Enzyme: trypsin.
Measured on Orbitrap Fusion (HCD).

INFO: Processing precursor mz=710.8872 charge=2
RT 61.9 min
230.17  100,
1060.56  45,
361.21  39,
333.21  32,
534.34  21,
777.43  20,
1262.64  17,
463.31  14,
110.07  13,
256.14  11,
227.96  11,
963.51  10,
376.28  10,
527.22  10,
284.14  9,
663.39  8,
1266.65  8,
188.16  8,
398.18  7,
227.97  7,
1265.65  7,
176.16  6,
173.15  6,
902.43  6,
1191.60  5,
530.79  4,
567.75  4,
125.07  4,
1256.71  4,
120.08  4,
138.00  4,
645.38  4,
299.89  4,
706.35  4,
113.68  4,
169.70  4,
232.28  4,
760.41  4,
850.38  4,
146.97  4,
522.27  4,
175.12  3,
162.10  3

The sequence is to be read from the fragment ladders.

Taking the precursor at m/z 710.8872 with its charge of 2+, we get a neutral mass of 1419.760 Da.

y ions in order from the C-terminus, measured from water plus a proton (19.018):
y1 376.28: +357.26 = K(+229.16)
y2 463.31: +87.03 = S
y3 534.34: +71.03 = A
y4 663.39: +129.05 = E
y5 777.43: +114.04 = N
y6 963.51: +186.08 = W
y7 1060.56: +97.05 = P
MH+ exceeds the last y ion by 360.21, corresponding to M with the terminal +229.16

We match the spectrum to (tmt)-MPWNEASK(tmt), calculated mass 1419.759 Da.

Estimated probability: 0.99
Peak annotations:
  230.17 whole tag
  256.14 internal-PW-CO
  284.14 internal-PW
  333.21 a1
  361.21 b1
  376.28 y1
  398.18 internal-PWN
  463.31 y2
  522.27 y7-NH3++
  527.22 internal-PWNE
  530.79 y7++
  534.34 y3
  645.38 y4-H2O
  663.39 y4
  760.41 y5-NH3
  777.43 y5
  963.51 y6
  1060.56 y7